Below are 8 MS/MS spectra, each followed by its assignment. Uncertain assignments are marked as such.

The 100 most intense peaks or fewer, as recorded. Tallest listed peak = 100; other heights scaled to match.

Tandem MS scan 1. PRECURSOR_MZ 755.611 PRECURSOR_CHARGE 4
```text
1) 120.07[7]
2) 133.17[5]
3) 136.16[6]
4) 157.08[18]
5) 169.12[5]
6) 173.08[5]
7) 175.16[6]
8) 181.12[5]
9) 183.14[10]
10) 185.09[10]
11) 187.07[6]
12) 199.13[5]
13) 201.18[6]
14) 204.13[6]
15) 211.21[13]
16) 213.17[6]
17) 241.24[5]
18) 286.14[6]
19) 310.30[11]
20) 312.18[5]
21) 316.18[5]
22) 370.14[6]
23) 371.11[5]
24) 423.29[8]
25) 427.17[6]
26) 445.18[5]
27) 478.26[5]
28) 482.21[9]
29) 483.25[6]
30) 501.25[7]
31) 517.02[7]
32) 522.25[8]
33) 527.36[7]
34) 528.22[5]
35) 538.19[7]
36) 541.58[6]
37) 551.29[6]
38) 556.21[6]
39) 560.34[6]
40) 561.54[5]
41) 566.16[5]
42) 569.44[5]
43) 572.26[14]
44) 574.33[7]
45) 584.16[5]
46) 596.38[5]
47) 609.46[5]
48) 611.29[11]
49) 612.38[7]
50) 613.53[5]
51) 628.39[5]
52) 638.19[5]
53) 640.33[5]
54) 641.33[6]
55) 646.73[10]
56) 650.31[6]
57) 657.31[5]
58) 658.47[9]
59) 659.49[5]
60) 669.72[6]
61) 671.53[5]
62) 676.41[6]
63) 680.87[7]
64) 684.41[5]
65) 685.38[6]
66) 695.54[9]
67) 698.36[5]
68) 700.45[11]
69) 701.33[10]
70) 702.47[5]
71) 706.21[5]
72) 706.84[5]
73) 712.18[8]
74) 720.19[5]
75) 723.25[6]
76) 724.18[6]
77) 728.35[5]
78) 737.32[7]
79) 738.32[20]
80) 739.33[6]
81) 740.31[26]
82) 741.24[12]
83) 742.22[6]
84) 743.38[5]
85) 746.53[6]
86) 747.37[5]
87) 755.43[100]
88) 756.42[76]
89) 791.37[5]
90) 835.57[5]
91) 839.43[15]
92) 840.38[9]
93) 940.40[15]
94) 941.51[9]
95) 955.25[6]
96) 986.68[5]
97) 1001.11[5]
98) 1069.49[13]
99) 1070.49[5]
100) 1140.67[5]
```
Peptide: AIPLVLVSGNHDIGNT(ph)PTAETVEEFC(cam)R, probability 45%; else AIPLVLVS(ph)GNHDIGNTPTAETVEEFC(cam)R, probability 45%; else AIPLVLVSGNHDIGNTPT(ph)AETVEEFC(cam)R, probability 5%
These differ only in where the modification sits.
Peak labels (best match): 120.07 imm. F | 157.08 y1-H2O or a2 | 175.16 y1 | 185.09 b2 | 482.21 y3 | 551.29 b11^2 | 611.29 y4 | 723.25 y5-NH3 | 740.31 y5 | 741.24 y5 isotope | 839.43 y6 | 840.38 y6 isotope | 940.40 y7 | 941.51 y7 isotope | 1069.49 y8 | 1070.49 y8 isotope

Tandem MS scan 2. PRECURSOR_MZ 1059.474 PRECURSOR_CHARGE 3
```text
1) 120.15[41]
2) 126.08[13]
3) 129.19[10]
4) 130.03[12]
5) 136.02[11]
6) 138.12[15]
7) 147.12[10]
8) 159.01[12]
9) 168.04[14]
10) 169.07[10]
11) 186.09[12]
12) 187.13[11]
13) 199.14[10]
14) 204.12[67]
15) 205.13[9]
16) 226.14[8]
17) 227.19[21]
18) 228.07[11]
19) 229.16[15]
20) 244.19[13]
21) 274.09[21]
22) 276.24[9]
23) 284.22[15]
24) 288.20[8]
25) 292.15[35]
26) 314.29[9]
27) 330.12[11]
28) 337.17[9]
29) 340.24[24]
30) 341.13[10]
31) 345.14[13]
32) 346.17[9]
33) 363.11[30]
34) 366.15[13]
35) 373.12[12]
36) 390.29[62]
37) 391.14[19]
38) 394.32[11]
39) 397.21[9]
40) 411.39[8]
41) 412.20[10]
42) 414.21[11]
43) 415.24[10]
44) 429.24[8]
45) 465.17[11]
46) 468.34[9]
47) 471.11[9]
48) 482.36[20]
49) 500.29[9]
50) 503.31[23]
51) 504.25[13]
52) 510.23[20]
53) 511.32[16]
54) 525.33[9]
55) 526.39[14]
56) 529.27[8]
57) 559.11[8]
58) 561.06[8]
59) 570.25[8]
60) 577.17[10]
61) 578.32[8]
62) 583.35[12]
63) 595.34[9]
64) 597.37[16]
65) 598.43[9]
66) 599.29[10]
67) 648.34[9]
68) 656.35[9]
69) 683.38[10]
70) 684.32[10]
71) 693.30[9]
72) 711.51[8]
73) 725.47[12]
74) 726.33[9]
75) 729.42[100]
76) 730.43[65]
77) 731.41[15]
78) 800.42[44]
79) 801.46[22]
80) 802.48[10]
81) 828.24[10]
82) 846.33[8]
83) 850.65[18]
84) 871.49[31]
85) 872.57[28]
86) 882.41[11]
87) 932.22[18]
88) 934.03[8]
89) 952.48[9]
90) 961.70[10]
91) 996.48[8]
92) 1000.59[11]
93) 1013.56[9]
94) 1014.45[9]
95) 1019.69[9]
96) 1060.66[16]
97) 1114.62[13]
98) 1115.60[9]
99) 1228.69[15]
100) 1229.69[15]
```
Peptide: SGFAFSSSELLDNS(ph)PSEINNEAAPEIWGK, probability 80%; else SGFAFSSSELLDNSPS(ph)EINNEAAPEIWGK, probability 15%
These differ only in where the modification sits.
Peak labels (best match): 120.15 imm. F | 147.12 y1 | 186.09 y2-H2O | 204.12 y2 | 274.09 b3-H2O | 292.15 b3 | 345.14 b4-H2O | 363.11 b4 | 390.29 y3 | 391.14 y3 isotope | 503.31 y4 | 510.23 b5 | 597.37 b6 | 656.35 a7 | 684.32 b7 | 729.42 y6 | 800.42 y7 | 801.46 y7 isotope | 871.49 y8 | 882.41 b9-H2O | 1000.59 y9 | 1013.56 b10 | 1114.62 y10 | 1115.60 y10 isotope | 1228.69 y11 | 1229.69 y11 isotope

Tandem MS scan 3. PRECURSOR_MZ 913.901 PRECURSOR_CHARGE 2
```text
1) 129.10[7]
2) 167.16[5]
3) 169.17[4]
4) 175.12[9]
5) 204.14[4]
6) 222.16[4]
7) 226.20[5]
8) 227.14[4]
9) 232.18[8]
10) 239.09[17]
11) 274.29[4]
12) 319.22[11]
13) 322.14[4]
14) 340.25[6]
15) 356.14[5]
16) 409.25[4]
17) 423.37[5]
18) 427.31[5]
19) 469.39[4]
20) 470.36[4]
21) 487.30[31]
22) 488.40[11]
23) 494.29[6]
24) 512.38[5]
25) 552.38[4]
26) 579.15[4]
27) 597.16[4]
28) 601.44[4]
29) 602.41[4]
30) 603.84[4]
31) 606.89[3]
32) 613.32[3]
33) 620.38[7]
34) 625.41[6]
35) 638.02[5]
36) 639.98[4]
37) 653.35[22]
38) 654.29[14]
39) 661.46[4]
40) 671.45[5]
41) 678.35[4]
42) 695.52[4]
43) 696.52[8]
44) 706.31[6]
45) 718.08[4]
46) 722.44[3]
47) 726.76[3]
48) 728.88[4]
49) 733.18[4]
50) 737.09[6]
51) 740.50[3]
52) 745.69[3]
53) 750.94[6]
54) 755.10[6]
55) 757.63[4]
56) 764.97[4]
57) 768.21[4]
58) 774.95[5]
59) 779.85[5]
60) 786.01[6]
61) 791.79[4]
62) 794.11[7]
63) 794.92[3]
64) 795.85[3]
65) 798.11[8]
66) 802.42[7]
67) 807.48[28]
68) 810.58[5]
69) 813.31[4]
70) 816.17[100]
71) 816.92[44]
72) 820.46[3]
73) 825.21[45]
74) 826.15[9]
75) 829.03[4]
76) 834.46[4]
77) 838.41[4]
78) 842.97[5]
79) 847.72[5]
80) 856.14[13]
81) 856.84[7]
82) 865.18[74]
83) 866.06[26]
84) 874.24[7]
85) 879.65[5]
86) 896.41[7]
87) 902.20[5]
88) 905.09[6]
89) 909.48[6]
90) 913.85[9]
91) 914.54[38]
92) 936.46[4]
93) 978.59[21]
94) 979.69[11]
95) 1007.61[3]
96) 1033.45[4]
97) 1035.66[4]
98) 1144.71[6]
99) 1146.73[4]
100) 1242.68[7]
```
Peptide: THTTALAGRS(ph)PS(ph)PASGR, probability 99%
Calculated mass: 1825.7873 Da
Bond coverage: 11 of 16
Peak labels: 175.12 y1 | 232.18 y2 | 239.09 b2 | 319.22 y3 | 322.14 b3-H2O | 340.25 b3 | 487.30 y5 | 488.40 y5 isotope | 494.29 b5-H2O | 512.38 b5 | 625.41 b6 | 653.35 y7-H3PO4 | 654.29 y6 | 678.35 b7-H2O | 696.52 b7 | 820.46 y8-H3PO4 | 865.18 precursor-H3PO4^2 | 909.48 b9 | 978.59 b10-H3PO4 | 979.69 b10-H3PO4 isotope | 1033.45 y10-H3PO4 | 1242.68 b12-H3PO4

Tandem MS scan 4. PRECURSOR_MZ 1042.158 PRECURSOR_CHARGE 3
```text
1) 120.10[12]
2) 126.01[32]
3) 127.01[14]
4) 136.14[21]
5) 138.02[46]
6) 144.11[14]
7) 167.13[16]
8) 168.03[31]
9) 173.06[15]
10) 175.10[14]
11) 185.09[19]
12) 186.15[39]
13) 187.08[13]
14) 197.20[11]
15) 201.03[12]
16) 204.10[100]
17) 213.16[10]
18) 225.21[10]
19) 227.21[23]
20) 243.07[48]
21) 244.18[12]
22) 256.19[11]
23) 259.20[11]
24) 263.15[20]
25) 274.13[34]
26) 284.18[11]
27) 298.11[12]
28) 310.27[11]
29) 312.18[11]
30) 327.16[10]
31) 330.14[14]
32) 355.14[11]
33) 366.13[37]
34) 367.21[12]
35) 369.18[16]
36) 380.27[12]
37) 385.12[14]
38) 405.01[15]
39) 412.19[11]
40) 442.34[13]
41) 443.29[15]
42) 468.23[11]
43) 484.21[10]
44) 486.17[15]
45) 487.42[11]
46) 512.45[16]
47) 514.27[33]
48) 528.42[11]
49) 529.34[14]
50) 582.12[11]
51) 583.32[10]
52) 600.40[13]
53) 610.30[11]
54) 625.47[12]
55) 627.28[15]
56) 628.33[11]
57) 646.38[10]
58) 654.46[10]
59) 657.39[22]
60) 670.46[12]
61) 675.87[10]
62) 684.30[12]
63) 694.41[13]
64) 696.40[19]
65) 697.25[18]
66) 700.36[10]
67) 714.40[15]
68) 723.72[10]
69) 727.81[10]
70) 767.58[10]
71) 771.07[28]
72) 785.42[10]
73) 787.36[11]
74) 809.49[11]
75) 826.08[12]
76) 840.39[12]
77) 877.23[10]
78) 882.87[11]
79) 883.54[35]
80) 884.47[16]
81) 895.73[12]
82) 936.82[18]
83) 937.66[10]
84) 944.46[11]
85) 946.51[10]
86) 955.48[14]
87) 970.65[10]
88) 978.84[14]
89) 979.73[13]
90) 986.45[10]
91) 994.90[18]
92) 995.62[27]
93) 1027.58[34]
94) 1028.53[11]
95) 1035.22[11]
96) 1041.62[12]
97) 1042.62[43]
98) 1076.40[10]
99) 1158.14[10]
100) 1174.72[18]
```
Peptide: ALEEALSIQT(ph)PPSS(ph)PPTAFGSPEGAGALLR, probability 60%; else ALEEALSIQT(ph)PPS(ph)SPPTAFGSPEGAGALLR, probability 20%; else ALEEALSIQTPPS(ph)S(ph)PPTAFGSPEGAGALLR, probability 10%
These differ only in where the modification sits.
Peak labels (best match): 120.10 imm. F | 167.13 b2-H2O | 175.10 y1 | 185.09 b2 | 443.29 b4 | 514.27 b5 | 529.34 y5 | 600.40 y6 | 627.28 b6 | 657.39 y7 | 696.40 b7-H2O | 714.40 b7 | 771.07 y16^2 | 809.49 b8-H2O | 883.54 y9 | 884.47 y9 isotope | 955.48 b9 | 970.65 y10 | 994.90 y20^2 | 1027.58 y11 | 1028.53 y11 isotope | 1174.72 y12

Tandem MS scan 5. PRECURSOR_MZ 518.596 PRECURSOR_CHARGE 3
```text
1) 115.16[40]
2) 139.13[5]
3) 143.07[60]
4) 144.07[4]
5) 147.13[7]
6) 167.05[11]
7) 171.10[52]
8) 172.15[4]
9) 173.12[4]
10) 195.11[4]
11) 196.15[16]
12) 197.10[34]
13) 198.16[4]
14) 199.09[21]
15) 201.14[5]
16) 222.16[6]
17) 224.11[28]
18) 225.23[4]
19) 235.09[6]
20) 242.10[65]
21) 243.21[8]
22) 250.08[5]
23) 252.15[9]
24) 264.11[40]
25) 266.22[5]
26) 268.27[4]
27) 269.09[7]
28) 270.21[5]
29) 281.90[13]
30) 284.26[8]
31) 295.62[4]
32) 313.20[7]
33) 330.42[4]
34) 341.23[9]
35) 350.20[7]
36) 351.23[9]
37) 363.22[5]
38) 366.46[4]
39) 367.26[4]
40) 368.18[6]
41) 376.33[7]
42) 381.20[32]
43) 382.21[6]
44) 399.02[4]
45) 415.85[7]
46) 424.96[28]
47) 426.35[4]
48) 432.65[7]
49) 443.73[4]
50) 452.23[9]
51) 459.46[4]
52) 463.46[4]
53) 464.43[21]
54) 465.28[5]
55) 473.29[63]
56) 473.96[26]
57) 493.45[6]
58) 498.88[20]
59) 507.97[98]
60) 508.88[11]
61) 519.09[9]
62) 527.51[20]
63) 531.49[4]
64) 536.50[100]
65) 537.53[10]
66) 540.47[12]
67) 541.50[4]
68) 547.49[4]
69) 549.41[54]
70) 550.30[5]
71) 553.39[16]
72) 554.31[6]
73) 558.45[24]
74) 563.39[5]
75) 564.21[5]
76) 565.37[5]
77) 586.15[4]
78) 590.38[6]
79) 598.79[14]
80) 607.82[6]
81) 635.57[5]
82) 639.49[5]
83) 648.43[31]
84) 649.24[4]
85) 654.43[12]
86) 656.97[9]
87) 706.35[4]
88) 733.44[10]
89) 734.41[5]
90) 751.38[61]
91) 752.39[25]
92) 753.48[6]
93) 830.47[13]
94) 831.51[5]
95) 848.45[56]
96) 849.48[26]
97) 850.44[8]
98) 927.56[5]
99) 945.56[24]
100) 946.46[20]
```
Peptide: AAVVTS(ph)PPPTTAPHK, probability 98%
Calculated mass: 1552.7651 Da
Bond coverage: 11 of 14
Peak labels: 115.16 a2 | 143.07 b2 | 147.13 y1 | 171.10 b4^2 | 224.11 b3-H2O | 242.10 b3 | 341.23 b4 | 363.22 y3-H2O | 376.33 y7^2 | 381.20 y3 | 382.21 y3 isotope | 424.96 y8^2 | 452.23 y4 | 464.43 y9-H2O^2 | 473.29 y9^2 | 507.97 y10-H3PO4^2 | 553.39 y5 | 554.31 y5 isotope | 558.45 y11-H3PO4^2 | 654.43 y6 | 656.97 y12^2 | 751.38 y7 | 752.39 y7 isotope | 830.47 y8-H2O | 831.51 y8-H2O isotope | 848.45 y8 | 849.48 y8 isotope | 945.56 y9

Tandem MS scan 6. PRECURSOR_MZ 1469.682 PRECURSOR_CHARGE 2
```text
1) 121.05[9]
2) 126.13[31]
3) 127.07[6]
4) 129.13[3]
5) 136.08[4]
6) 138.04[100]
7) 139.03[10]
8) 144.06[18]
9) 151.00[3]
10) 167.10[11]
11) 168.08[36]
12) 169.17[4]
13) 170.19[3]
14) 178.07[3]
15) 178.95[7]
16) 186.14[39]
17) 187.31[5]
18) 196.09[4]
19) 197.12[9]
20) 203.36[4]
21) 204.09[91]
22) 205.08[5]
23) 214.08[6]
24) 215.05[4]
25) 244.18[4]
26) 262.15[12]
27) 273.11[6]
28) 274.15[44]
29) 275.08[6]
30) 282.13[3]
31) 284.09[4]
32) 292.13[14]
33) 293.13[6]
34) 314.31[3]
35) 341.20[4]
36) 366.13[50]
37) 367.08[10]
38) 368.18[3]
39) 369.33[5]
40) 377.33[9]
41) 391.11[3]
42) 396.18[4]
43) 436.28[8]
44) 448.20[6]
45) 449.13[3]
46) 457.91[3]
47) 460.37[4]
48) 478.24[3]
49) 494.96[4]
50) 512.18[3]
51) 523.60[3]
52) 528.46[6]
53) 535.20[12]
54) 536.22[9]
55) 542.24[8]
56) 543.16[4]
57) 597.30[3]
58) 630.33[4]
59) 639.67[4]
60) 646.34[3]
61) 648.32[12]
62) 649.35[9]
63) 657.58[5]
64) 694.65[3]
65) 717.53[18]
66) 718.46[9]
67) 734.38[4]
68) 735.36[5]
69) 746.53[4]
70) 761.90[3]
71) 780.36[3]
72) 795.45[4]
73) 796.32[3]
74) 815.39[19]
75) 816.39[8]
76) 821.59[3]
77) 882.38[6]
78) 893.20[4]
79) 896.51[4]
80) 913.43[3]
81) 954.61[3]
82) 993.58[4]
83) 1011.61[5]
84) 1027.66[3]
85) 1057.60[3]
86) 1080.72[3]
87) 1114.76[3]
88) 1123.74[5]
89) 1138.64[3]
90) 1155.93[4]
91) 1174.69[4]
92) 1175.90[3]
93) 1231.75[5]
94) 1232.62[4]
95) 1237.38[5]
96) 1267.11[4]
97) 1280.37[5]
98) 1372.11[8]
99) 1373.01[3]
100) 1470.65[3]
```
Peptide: no reliable match

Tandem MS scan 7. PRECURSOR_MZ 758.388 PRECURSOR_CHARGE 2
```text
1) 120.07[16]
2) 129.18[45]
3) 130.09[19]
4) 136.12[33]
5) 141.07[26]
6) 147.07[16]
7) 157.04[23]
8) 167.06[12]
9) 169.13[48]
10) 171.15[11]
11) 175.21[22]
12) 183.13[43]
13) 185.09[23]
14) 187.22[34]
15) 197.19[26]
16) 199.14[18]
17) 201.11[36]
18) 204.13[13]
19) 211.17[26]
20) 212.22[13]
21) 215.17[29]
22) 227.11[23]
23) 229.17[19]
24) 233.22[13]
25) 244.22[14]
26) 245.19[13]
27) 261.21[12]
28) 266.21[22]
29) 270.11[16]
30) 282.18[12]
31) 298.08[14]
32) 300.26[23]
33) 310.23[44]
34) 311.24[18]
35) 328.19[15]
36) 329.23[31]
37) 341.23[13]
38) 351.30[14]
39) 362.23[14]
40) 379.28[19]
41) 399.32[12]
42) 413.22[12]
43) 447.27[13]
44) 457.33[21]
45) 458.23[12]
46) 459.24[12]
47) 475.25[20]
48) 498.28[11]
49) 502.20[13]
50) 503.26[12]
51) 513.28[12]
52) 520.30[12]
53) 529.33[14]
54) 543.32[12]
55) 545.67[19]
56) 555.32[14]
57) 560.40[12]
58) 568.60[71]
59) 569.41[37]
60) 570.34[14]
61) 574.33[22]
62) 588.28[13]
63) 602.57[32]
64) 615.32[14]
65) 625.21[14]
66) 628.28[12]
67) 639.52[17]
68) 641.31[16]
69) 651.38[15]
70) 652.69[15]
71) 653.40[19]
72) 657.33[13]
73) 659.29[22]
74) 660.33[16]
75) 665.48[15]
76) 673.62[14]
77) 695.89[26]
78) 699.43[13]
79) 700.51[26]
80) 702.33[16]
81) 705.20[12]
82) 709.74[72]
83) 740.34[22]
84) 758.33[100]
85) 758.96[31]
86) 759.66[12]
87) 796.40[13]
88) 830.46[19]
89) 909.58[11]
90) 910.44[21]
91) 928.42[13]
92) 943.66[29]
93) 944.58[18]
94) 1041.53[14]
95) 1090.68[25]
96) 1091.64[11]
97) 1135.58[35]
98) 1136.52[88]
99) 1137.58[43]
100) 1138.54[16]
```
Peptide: ITLFLEEDKS(ph)LK, probability 99%
Calculated mass: 1514.7633 Da
Bond coverage: 6 of 11
Peak labels: 120.07 imm. F | 129.18 y1-H2O | 147.07 y1 | 187.22 a2 | 197.19 b2-H2O | 215.17 b2 | 300.26 a3 | 310.23 b3-H2O | 328.19 b3 | 329.23 y3-H3PO4 | 447.27 a4 | 457.33 y4-H3PO4 or b4-H2O | 475.25 b4 | 555.32 y4 | 560.40 a5 | 588.28 b5 | 602.57 y10-H3PO4^2 | 699.43 b6-H2O | 709.74 precursor-H3PO4^2 | 830.46 y7-H3PO4 | 928.42 y7 | 943.66 y8-H3PO4 | 944.58 y8-H3PO4 isotope | 1041.53 y8 | 1090.68 y9-H3PO4 | 1091.64 y9-H3PO4 isotope

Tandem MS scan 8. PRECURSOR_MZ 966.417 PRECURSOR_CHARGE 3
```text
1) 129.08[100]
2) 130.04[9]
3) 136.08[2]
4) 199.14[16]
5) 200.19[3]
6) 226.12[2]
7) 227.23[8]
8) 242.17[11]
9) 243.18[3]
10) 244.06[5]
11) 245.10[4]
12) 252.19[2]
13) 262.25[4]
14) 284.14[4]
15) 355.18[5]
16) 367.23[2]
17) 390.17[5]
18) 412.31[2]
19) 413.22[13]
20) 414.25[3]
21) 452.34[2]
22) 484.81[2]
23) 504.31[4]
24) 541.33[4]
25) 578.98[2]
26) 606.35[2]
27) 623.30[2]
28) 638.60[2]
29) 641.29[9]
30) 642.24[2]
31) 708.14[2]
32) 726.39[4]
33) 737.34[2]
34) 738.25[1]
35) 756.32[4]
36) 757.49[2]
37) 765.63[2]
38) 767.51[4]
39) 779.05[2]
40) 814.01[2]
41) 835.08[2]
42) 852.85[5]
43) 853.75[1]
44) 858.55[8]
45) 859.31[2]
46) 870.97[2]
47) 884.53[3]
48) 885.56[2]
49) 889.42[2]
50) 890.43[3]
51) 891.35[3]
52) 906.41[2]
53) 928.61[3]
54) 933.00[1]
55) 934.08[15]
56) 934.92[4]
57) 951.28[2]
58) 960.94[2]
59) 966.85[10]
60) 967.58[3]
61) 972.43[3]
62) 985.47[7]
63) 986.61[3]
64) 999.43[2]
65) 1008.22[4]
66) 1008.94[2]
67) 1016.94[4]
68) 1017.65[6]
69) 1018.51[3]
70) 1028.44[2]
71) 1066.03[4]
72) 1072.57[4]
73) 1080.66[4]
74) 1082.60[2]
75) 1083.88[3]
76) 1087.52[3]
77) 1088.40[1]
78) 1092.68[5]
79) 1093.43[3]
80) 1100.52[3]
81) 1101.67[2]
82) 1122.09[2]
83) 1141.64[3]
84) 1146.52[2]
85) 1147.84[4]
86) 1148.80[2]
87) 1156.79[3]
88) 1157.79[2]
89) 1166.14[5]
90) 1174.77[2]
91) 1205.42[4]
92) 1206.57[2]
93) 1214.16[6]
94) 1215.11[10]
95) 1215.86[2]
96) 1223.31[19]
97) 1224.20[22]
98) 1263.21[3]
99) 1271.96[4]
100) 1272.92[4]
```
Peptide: LLKPGEEPSEYT(ph)DEEDTKDHNKQD, probability 85%; else LLKPGEEPS(ph)EYTDEEDTKDHNKQD, probability 5%
These differ only in where the modification sits.
Calculated mass: 2896.2288 Da
Bond coverage: 12 of 23
Peak labels (best match): 199.14 a2 | 227.23 b2 | 244.06 y2-H2O | 355.18 b3 | 390.17 y3 | 452.34 b4 | 504.31 y4 | 641.29 y5 | 642.24 y5 isotope | 737.34 y12^2 | 756.32 y6 | 757.49 y6 isotope | 767.51 b7 | 858.55 y22-H3PO4^3 | 884.53 y7 | 934.08 precursor-H3PO4^3 | 985.47 y8 | 986.61 y8 isotope | 1016.94 y17-H3PO4^2 | 1066.03 y17^2 | 1100.52 y9 | 1101.67 y9 isotope | 1223.31 y20^2 or y21-H3PO4^2 | 1271.96 y21^2

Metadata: The sample was prepared from Homo sapiens. MS used: Orbitrap Fusion Lumos. Low-resolution MS/MS; allow 0.5 m/z on fragment masses.